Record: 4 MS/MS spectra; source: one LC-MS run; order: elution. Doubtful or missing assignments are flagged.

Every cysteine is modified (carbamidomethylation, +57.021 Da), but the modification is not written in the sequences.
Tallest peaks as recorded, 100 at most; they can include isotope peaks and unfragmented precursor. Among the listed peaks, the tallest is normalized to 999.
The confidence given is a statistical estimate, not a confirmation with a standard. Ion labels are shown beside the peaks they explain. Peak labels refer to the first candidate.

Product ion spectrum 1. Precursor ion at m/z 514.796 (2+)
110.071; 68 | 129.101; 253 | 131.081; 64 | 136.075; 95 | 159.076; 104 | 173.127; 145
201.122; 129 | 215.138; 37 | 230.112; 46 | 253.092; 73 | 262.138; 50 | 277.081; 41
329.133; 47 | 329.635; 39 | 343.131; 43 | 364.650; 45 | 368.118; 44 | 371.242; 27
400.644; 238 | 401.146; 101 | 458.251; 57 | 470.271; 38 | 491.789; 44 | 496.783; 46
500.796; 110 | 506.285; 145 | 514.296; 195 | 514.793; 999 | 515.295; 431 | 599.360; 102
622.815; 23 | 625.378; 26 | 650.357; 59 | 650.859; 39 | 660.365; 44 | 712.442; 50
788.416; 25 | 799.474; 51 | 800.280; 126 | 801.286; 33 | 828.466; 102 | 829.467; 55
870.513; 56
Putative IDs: unknown

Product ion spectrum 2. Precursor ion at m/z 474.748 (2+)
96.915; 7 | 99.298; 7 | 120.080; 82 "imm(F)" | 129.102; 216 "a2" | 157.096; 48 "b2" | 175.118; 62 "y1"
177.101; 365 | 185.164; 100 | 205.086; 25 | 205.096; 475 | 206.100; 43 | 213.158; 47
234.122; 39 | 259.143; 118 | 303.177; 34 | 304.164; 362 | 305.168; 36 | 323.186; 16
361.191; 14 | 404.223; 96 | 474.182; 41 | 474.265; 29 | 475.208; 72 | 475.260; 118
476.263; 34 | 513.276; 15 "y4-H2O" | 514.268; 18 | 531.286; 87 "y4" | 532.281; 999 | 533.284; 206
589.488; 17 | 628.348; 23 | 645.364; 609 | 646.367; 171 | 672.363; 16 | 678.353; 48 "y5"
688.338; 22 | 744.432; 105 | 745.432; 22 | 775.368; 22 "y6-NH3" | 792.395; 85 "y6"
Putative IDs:
#1 GVNFENLR (0.85)
Probable co-eluting peptide: GFVLGATAGR, charge 2, m/z 474.77; its peaks: 205.096 = b2, 303.177 = y3, 304.164 = b3, 404.223 = y4, 474.265 = b5, 475.260 = y5, 532.281 = y6, 645.364 = y7, 744.432 = y8

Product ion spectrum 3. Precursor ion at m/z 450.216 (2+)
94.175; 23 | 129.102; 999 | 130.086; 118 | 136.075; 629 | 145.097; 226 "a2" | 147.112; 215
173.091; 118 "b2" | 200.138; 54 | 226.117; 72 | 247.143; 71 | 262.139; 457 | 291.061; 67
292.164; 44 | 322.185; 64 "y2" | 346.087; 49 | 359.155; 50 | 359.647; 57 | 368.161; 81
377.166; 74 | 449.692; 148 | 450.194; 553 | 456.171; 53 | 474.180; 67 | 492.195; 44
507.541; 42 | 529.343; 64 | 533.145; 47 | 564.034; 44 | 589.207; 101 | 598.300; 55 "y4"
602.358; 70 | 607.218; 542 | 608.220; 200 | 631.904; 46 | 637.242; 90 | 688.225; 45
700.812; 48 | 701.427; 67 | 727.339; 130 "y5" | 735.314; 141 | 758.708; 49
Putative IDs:
#1 TAEFEFR (0.40)

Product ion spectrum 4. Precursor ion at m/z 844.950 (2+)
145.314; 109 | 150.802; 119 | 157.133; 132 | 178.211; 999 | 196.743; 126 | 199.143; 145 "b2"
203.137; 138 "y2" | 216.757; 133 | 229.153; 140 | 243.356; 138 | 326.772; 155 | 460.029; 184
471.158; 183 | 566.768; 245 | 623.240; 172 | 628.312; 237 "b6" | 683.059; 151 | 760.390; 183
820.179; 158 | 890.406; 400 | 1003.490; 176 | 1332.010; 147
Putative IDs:
#1 VVPTACPYSLIEGVAI (0.60)

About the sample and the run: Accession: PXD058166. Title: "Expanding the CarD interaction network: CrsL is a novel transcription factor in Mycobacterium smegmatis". The sample derives from Mycolicibacterium smegmatis. The sample: material: cells; genotype: CarD-FLAG; treatment: anhydrotetracycline induction; dose: 1 ng/mL anhydrotetracycline; time: stationary phase (24 h); medium: Middlebrook 7H9 with 0.2% glycerol and 0.05% Tween 80; extract: anti-FLAG immunoprecipitation eluate. The proteins had been digested by trypsin. Mass spectrometer: Orbitrap Fusion Lumos. Fragmentation method: HCD.